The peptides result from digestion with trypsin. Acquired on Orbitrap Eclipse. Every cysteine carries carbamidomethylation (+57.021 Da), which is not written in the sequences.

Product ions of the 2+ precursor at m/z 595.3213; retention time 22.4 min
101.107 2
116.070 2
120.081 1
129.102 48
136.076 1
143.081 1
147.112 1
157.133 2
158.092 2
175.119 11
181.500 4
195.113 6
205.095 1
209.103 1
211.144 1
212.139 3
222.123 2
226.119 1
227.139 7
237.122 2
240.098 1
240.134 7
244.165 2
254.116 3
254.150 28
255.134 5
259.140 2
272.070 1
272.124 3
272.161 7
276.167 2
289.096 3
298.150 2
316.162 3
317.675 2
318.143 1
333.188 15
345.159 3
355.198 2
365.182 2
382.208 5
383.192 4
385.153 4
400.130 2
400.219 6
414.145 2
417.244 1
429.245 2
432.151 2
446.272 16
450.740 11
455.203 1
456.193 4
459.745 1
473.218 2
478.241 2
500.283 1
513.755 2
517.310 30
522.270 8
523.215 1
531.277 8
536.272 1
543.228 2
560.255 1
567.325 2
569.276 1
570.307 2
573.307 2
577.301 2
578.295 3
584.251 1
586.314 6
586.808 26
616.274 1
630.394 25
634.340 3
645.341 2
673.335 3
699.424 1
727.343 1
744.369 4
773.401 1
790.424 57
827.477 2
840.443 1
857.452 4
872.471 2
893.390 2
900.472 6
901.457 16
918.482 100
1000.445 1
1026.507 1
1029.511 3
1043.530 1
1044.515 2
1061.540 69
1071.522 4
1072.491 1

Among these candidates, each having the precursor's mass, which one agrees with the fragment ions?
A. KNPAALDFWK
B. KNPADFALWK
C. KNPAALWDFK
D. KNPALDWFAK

It's B: KNPADFALWK.

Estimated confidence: 98%
Fragment ions: a_1 (101.107), immonium F (120.081), y_1-H2O (129.102), y_1 (147.112), b_2-NH3 (226.119), y_2-NH3 (316.162), y_2 (333.188), y_3-NH3 (429.245), y_3 (446.272), y_4-NH3 (500.283), b_9-NH3^2 (513.755), y_4 (517.310), b_9^2 (522.270), y_9^2 (531.277), precursor-H2O^2 (586.314), precursor-NH3^2 (586.808), b_6 (673.335), b_7-NH3 (727.343), b_7 (744.369), b_8 (857.452), b_9-NH3 (1026.507), b_9 (1043.530), y_9-NH3 (1044.515), y_9 (1061.540)